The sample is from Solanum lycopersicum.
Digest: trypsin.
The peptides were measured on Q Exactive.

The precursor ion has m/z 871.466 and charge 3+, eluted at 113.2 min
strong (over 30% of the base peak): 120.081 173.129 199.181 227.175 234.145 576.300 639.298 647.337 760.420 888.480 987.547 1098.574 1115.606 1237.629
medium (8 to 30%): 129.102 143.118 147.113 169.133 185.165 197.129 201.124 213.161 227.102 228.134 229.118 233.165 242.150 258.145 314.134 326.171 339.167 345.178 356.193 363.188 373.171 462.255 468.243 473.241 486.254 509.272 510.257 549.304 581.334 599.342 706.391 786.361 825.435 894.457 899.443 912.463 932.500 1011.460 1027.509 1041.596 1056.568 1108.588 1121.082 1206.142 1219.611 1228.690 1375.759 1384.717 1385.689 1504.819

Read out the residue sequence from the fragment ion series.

Neutral precursor mass: 2611.376 Da, from m/z 871.466 at charge 3+.

y series | from C-terminus | start H2O + H+ (19.018):
y1 147.113: +128.095 = K
y2 234.145: +87.032 = S
y3 363.188: +129.043 = E
y4 462.255: +99.067 = V
y5 576.300: +114.045 = N
y6 647.337: +71.037 = A
y7 760.420: +113.083 = L/I
y8 888.480: +128.060 = Q
y9 987.547: +99.067 = V
y10 1115.606: +128.059 = Q
y11 1228.690: +113.084 = L/I
y12 1375.759: +147.069 = F
Difference between MH+ and the last y ion: 1236.62 = unidentified residues

From the N-terminus, the b series, with one proton (1.007) as its origin:
b2 227.175: +226.168 = perhaps L/I + L/I
b(n) 599.342: +372.167 = perhaps W + W
b(n) 825.435: +226.093 = a gap that fits E + P (order open)
b(n) 912.463: +87.028 = S
b(n) 1108.588: +196.125 = a gap that fits P + V (order open)
b(n) 1237.629: +129.041 = E

From these steps alone: [226.168 Da][372.167 Da][226.093 Da]S[196.125 Da]EFLQVQLANVESK. Read L as L or I.

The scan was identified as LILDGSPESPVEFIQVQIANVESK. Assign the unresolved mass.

226.168 = LI (calculated 226.168)
372.167 = LDGS (calculated 372.164)
226.093 = PE (calculated 226.095)
196.125 = PV (calculated 196.121)
Total: 2611.374 Da calculated, 2611.376 Da from the precursor.

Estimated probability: 0.99
Identified fragments: 120.081 [F immonium] | 129.102 [y(1)-H2O] | 147.113 [y(1)] | 169.133 [internal PV-CO] | 197.129 [internal PV] | 199.181 [a(2)] | 201.124 [internal LD-CO] | 227.102 [internal PE] | 227.175 [b(2)] | 228.134 [internal QV] | 229.118 [internal LD] | 234.145 [y(2)] | 242.150 [internal IQ] | 314.134 [internal SPE] | 326.171 [internal PVE] | 345.178 [y(3)-H2O] | 356.193 [internal QVQ] | 363.188 [y(3)] | 373.171 [internal LDGS] | 462.255 [y(4)] | 473.241 [internal PVEF] | 510.257 [internal PESPV] | 549.304 [y(10)-H2O++] | 576.300 [y(5)] | 581.334 [b(6)-H2O] | 599.342 [b(6)] | 639.298 [internal PESPVE] | 647.337 [y(6)] | 760.420 [y(7)] | 825.435 [b(8)] | 888.480 [y(8)] | 894.457 [b(9)-H2O] | 912.463 [b(9)] | 987.547 [y(9)] | 1098.574 [y(10)-NH3] | 1108.588 [b(11)] | 1115.606 [y(10)] | 1219.611 [b(12)-H2O] | 1228.690 [y(11)] | 1237.629 [b(12)] | 1375.759 [y(12)]